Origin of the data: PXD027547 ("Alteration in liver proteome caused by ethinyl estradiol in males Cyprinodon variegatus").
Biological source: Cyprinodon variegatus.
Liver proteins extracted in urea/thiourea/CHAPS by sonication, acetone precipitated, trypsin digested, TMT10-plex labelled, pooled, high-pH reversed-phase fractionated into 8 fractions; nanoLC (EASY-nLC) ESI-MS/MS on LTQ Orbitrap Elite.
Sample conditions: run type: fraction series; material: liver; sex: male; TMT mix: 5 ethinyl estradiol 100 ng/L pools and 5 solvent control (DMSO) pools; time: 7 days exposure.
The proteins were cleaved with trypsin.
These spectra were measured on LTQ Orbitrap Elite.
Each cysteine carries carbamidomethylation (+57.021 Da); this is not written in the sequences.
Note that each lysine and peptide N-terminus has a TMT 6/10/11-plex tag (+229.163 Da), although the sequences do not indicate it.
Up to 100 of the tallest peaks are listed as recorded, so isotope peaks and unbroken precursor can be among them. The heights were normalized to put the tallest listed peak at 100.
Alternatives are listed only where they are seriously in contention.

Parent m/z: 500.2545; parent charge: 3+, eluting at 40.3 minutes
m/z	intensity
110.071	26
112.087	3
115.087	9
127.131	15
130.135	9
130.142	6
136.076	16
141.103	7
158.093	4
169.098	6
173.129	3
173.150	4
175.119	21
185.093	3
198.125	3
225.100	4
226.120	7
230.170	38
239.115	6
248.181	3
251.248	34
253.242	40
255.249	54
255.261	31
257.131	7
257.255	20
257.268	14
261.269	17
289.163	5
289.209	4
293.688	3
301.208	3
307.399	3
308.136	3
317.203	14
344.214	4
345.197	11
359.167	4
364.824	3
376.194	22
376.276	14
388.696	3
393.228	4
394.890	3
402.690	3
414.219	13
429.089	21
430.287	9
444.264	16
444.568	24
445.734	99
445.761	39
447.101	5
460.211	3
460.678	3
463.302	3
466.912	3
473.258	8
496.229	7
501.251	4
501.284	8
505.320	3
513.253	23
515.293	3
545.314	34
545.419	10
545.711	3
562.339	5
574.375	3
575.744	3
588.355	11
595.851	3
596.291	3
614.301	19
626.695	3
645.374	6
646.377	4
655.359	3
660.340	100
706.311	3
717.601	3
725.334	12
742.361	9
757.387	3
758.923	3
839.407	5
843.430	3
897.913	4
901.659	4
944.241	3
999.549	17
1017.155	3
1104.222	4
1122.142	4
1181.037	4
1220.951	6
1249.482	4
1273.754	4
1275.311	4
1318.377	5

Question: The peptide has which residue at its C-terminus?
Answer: R = arginine.

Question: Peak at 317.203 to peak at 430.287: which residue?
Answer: The gap is 113.084, which matches leucine or isoleucine (L/I), residue mass 113.084.

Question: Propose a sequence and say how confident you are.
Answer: SLDDPQTHSNR - almost certain

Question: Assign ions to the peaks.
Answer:
* 110.07 = H immonium
* 112.09 = R-NH3 immonium
* 127.13 = reporter ion
* 130.14 = reporter ion
* 130.14 = reporter ion
* 158.09 = y1-NH3
* 175.12 = y1
* 230.17 = whole tag
* 257.13 = y4++
* 289.16 = y2
* 289.21 = a1
* 317.20 = b1
* 359.17 = y3-NH3
* 376.19 = y3
* 430.29 = b2
* 496.23 = y4-NH3
* 513.25 = y4
* 545.31 = b3
* 596.29 = y5-H2O
* 614.30 = y5
* 660.34 = b4
* 725.33 = y6-NH3
* 742.36 = y6
* 757.39 = b5
* 839.41 = y7

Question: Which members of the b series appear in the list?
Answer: b1, b2, b3, b4 and b5.

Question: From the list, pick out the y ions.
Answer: y1, y2, y3, y4, y5, y6 and y7.

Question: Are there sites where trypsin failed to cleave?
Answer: None were missed.

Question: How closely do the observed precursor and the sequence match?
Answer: Since the calculated m/z is 500.2531, the error works out to +2.8 ppm.